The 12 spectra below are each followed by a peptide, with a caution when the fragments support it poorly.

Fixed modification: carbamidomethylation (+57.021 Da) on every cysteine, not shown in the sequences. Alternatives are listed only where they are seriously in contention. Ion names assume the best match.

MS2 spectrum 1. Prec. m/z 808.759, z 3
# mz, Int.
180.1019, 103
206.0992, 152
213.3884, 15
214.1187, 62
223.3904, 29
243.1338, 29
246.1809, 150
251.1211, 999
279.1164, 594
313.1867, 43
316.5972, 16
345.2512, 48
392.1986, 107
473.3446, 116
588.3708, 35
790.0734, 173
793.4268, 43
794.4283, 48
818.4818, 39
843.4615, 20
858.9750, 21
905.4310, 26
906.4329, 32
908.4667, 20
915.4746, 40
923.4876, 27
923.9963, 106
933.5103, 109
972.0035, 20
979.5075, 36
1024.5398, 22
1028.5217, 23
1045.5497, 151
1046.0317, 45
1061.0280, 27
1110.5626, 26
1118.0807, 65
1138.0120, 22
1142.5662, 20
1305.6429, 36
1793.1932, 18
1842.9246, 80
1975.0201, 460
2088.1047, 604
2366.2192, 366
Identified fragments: no ion series assigned
Assignment: unidentified

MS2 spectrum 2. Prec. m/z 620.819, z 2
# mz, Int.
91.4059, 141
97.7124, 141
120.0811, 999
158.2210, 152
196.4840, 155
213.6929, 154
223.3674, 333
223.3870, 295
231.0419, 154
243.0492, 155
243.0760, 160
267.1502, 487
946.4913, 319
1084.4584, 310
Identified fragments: 946.4913: y8, 267.1502: a2, 120.0811: F immonium
Assignment: FFESDRIQAK [60%]

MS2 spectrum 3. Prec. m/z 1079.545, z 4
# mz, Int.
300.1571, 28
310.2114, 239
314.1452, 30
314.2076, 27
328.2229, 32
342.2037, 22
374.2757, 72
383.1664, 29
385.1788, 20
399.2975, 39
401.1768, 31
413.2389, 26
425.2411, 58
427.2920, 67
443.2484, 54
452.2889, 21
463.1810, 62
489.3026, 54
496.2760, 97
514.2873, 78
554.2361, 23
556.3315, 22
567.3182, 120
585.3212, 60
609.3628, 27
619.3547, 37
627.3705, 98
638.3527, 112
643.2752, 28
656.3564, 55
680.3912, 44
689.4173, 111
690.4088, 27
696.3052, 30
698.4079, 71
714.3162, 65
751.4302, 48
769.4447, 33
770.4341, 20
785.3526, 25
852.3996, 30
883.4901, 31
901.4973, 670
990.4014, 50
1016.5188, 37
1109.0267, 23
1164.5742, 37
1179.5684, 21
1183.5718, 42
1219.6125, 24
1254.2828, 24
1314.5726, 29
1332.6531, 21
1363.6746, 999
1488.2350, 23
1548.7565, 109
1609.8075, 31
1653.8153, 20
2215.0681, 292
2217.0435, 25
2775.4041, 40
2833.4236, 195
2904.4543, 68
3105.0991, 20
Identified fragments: no ion series assigned
Assignment: no peptide assigned

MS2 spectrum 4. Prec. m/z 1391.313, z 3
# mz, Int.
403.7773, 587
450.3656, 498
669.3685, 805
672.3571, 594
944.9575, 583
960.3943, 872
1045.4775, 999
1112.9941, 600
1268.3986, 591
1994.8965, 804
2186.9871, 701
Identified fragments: 669.3685: y7
Assignment: GIADYGNCIGIPTVGGEIEFDPSFEDYCLVDVASIGHGK [60%]

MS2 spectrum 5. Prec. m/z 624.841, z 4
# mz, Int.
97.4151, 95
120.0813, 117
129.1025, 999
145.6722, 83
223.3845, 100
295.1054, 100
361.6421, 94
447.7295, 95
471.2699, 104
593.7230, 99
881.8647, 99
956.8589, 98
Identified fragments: 129.1025: y1-H2O, 120.0813: F immonium
Assignment: KAKEQGLVVASPESFEVVSGHGLK [60%]

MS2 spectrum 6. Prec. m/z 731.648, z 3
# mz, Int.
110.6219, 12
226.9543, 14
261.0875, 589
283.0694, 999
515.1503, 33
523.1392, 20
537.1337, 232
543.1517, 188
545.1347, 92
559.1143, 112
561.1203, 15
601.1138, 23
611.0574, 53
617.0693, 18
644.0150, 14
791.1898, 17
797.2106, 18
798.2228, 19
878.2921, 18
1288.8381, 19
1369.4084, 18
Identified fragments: no ion series assigned
Assignment: none found

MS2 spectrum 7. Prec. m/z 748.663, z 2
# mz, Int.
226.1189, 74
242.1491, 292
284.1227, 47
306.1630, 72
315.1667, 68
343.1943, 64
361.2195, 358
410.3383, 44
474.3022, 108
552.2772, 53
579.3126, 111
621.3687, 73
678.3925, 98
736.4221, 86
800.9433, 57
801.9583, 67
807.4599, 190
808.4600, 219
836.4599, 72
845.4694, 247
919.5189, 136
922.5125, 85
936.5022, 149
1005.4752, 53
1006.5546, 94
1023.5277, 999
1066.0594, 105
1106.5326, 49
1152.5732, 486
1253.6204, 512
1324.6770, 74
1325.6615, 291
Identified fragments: no ion series assigned
Assignment: no confident match

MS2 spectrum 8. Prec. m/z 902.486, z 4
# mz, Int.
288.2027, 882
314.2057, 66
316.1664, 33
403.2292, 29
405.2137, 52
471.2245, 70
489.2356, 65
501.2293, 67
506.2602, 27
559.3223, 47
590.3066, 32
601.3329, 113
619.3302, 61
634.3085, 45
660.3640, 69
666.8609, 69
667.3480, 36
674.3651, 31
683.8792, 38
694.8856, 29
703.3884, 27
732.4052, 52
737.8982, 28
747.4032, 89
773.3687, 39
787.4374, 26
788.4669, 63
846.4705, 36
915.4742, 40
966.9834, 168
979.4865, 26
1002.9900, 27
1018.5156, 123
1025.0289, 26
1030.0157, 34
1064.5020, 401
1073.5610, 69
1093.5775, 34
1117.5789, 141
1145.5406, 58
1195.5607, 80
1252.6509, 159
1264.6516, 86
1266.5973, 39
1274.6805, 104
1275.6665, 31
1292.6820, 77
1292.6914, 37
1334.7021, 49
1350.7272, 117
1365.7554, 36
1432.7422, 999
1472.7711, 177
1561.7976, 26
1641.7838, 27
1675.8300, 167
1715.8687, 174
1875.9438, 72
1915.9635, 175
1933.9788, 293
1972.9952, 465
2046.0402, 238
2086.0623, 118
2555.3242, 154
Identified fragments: no ion series assigned
Assignment: unknown

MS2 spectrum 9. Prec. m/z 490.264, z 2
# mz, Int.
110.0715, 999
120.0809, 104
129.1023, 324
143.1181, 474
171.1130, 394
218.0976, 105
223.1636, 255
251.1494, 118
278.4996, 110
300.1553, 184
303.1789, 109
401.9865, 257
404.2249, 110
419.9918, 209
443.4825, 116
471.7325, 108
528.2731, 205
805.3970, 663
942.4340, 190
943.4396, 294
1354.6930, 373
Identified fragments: no ion series assigned
Assignment: unknown

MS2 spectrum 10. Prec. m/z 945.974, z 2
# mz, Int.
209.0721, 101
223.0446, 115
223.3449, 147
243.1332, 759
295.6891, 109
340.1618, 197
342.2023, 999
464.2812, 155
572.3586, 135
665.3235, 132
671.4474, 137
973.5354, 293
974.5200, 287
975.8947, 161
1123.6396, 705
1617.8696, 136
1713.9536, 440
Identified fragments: no ion series assigned
Assignment: not identified

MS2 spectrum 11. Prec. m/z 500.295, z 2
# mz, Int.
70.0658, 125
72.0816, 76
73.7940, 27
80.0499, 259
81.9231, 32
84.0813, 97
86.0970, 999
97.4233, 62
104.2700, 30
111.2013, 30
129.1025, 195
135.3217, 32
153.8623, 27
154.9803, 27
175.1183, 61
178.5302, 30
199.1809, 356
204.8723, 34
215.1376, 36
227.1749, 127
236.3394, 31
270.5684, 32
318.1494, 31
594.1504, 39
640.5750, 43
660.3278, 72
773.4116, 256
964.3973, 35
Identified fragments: 175.1183: y1, 660.3278: y5, 773.4116: y6, 227.1749: b2, 199.1809: a2, 86.0970: L/I immonium
Assignment: LLLENLER [40%]

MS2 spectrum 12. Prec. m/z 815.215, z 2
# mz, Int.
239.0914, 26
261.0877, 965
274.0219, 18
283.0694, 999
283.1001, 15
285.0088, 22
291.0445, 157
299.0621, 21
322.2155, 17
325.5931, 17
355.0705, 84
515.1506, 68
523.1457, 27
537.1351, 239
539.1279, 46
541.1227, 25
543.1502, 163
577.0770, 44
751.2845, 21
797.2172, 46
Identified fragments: no ion series assigned
Assignment: not identified

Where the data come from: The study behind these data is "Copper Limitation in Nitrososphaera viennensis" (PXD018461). The sample was sourced from Nitrososphaera viennensis EN76. Proteolytic enzyme: trypsin. The mass spectrometer used for acquisition was Q Exactive Plus. Fragments with a clear isotope pattern were recalculated as singly charged ions.